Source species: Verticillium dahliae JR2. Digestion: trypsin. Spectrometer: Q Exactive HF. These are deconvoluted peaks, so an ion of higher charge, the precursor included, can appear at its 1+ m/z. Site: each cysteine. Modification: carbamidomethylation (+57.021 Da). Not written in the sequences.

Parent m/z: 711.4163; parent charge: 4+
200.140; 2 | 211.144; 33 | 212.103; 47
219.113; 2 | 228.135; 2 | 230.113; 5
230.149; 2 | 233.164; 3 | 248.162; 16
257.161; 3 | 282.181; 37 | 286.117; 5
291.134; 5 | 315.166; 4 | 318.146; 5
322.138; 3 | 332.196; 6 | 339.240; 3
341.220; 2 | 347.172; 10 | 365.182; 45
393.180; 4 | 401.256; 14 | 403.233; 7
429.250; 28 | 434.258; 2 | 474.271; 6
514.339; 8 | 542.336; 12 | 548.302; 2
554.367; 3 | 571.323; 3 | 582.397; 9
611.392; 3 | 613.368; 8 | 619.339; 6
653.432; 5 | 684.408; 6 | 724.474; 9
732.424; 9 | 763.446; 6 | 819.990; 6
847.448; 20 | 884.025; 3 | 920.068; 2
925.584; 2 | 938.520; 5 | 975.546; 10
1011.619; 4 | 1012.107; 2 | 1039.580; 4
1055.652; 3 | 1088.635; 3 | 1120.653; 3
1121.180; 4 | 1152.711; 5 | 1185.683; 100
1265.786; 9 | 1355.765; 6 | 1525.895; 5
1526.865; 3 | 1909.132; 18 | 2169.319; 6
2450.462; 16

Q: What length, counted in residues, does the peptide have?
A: 28 residues.

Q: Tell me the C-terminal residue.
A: Lysine, K.

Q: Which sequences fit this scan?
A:
1. ATGYPLAFIAAKLGLGIPLKDIANSVTK, high

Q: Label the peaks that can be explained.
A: 248.16: y2, 434.26: y4, 548.30: y5, 619.34: y6, 732.42: y7, 847.45: y8, 975.55: y9, 1088.64: y10, 1185.68: y11, 1355.77: y13, 1525.90: y15, 763.45: y15(2+), 819.99: y16(2+), 884.03: y17(2+), 613.37: y18(3+), 1909.13: y19, 1011.62: y20(2+), 2169.32: y21, 1120.65: y22(2+), 2450.46: y24, 230.11: b3, 393.18: b4, 230.15: y2-H2O, 212.10: b3-H2O, 1526.87: b16-H2O, 365.18: a4, 200.14: int AK, 211.14: int PL, 219.11: int AF, 228.14: int GLG, 282.18: int PLA, 318.15: int GYP, 322.14: int TGY, 332.20: int LAF, 339.24: int PLK, 341.22: int LGLG, 403.23: int AFIA, 429.25: int PLAF

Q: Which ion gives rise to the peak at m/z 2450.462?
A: The signal at m/z 2450.462 is annotated y24: the last 24 residues (PLAFIAAKLGLGIPLKDIANSVTK), charge 1+.

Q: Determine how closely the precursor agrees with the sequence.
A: A theoretical m/z of 711.4165 puts the error at -0.2 ppm.